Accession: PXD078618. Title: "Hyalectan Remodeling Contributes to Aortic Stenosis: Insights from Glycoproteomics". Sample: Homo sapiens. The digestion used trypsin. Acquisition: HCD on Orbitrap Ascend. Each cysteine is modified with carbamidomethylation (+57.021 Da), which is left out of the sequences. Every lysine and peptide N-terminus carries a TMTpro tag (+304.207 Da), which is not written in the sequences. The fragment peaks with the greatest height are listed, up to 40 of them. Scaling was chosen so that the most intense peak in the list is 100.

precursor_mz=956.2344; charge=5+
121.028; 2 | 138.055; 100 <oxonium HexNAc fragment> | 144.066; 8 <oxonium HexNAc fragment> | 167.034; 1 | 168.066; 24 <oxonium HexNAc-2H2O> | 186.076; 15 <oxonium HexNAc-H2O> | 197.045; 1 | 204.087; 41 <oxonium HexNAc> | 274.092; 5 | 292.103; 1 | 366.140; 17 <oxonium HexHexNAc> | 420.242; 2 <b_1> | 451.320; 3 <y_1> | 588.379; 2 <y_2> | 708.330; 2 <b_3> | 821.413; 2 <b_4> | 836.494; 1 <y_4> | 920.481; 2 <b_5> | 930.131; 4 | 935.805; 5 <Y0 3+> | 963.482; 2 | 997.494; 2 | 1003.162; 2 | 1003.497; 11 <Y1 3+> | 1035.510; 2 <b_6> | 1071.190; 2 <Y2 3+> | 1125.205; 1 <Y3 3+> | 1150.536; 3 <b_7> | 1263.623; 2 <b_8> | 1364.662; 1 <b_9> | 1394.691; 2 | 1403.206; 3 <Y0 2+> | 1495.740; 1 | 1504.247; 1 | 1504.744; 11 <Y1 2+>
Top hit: DQCIVDDITYNVNDTFHK plus an N-glycan near 1972 Da; its composition is open (prob. 0.90)